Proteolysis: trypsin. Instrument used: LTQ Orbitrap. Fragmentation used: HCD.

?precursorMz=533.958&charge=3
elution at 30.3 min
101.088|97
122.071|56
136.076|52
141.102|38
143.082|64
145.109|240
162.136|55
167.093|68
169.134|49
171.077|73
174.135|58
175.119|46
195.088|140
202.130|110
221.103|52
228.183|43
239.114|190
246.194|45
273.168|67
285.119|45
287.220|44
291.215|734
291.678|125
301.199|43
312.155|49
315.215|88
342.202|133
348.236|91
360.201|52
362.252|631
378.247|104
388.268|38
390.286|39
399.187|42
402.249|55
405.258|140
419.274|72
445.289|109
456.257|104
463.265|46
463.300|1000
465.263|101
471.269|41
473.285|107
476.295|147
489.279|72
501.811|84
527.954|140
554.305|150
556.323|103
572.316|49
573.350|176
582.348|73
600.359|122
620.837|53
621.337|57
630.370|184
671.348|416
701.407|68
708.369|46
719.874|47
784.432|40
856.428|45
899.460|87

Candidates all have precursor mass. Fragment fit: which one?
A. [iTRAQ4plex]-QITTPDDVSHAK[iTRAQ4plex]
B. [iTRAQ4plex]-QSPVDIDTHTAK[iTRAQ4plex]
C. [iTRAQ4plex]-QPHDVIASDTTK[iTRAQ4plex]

[iTRAQ4plex]-QSPVDIDTHTAK[iTRAQ4plex], candidate B.

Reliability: 0.99
Explained peaks:
  145.109 tag ion
  221.103 internal TH-H2O
  239.114 internal TH
  273.168 b1
  291.215 y1
  291.678 y4-H2O(2+)
  312.155 internal PVD
  342.202 y5-H2O(2+)
  360.201 b2
  362.252 y2
  399.187 internal SPVD
  445.289 y3-H2O
  456.257 y7-H2O(2+)
  463.300 y3
  465.263 y7(2+)
  527.954 p-H2O(3+)
  556.323 b4
  572.316 y9(2+)
  582.348 y4-H2O
  600.359 y4
  620.837 y10(2+)
  621.337 y10(2+) iso1
  671.348 b5
  701.407 y5
  784.432 b6
  899.460 b7